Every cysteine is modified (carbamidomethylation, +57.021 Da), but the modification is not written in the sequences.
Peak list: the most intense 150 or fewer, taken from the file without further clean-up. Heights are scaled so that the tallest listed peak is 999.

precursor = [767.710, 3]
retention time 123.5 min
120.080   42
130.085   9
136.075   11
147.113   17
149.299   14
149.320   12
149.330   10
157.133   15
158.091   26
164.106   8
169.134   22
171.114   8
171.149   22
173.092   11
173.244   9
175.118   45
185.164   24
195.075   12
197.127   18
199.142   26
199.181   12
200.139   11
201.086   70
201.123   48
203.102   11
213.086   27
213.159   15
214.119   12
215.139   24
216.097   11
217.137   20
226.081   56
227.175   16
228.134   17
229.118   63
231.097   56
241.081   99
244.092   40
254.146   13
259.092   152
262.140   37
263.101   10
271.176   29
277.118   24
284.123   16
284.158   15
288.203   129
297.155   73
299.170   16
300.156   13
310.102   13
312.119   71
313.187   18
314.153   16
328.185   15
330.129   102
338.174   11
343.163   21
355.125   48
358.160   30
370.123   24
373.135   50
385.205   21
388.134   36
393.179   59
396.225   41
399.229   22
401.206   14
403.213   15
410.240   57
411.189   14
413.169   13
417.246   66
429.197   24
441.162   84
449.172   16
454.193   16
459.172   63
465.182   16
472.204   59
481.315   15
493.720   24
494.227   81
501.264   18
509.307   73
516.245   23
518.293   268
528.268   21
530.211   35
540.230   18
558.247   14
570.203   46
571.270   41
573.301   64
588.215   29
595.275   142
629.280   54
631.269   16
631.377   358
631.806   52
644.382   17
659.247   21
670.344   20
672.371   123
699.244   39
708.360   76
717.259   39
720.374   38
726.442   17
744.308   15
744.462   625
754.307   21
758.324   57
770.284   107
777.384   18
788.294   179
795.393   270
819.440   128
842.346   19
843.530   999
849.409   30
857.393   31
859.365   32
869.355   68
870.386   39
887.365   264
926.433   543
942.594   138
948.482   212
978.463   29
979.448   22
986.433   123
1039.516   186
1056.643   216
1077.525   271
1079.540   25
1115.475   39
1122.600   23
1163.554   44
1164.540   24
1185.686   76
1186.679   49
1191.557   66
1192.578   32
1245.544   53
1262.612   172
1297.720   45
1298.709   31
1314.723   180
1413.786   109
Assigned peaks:
147.11 y1 +K
262.14 y2 +D
393.18 y3 +M
494.23 y4 +T
595.28 y5 +T
708.36 y6 +L
795.39 y7 +S
926.43 y8 +M
1039.52 y9 +I
197.13 b2 +VP
396.23 b4 +AQ
509.31 b5 +I
672.37 b6 +Y
819.44 b7 +F
948.48 b8 +E
1077.53 b9 +E
1191.56 b10 +N
1262.61 b11 +A
130.09 y1-NH3
777.38 y7-H2O
169.13 a2
481.32 a5
297.16 internal PAQ
299.17 internal NAI
313.19 internal AQI
355.13 internal EEN-H2O
373.14 internal EEN
410.24 internal PAQI
449.17 internal TTMD
573.30 internal PAQIY
720.37 internal PAQIYF
120.08 Imm-F
136.08 Imm-Y
Possible peptides:
#1 VPAQIYFEENAIMSLTTMDK	99%
Molecular formula: C102H161N23O33S2; Calculated mass: 2300.1069 Da; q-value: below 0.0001

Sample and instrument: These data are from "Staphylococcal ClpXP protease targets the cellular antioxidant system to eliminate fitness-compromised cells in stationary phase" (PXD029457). The sample was sourced from Staphylococcus aureus. The proteins were cleaved with trypsin. Note that the instrument was Orbitrap Fusion Lumos.